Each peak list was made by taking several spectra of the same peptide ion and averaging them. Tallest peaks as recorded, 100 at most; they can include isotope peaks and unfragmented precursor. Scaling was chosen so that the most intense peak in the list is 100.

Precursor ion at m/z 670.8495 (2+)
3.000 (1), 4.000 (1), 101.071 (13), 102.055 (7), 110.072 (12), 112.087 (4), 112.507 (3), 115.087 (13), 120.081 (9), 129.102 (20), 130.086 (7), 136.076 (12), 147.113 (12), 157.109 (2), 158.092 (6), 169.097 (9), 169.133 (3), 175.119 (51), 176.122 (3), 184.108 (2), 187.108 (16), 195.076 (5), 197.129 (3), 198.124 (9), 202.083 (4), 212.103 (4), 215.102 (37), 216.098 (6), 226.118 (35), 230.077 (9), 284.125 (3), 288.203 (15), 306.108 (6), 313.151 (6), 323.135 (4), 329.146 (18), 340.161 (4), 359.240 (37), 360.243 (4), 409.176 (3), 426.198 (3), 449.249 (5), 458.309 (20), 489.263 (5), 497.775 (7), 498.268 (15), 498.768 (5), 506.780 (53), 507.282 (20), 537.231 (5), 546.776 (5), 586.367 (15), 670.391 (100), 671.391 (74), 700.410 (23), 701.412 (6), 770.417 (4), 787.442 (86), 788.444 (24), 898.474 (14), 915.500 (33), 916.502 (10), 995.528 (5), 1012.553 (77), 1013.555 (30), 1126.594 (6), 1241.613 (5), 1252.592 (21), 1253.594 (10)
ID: VDNPQSNQVALR
How sure: 99%
Other candidates: none in contention
Calculated mass: 1339.6844 Da | Share of listed intensity explained: 69% | Bonds covered: 11 of 11 | Source protein: Ribosomal-protein-serine acetyltransferase (rimL, P13857) | Taxon: Escherichia coli
Fragment annotation: 787.442 y7, 1012.553 y9, 506.780 y9++, 175.119 y1, 215.102 b2, 359.240 y3, 226.118 int PQ, 915.500 y8, 1013.555 y9 13C, 788.444 y7 13C, 700.410 y6, 507.282 y9++ 13C, 458.309 y4, 329.146 b3, 187.108 a2, 586.367 y5, 288.203 y2, 498.268 y9-NH3++, 898.474 y8-NH3, 101.071 imm(Q), 916.502 y8 13C, 198.124 int PQ-CO, 230.077 int DN, 497.775 y9-H2O++, 313.151 int PQS, 1126.594 y10, 158.092 y1-NH3, 701.412 y6 13C, 216.098 int QS, 449.249 y8-H2O++, 537.231 b5-NH3, 995.528 y9-NH3, 498.768 y9-NH3++ 13C, 1241.613 y11, 212.103 int NP, 770.417 y7-NH3, 340.161 int NPQ, 360.243 y3 13C, 202.083 int SN, 112.087 imm(R-NH3), 426.198 b4, 176.122 y1 13C, 409.176 b4-NH3, 184.108 int NP-CO, 157.109 y1-H2O

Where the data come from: Sample from Escherichia coli. Fragment ions were generated by HCD.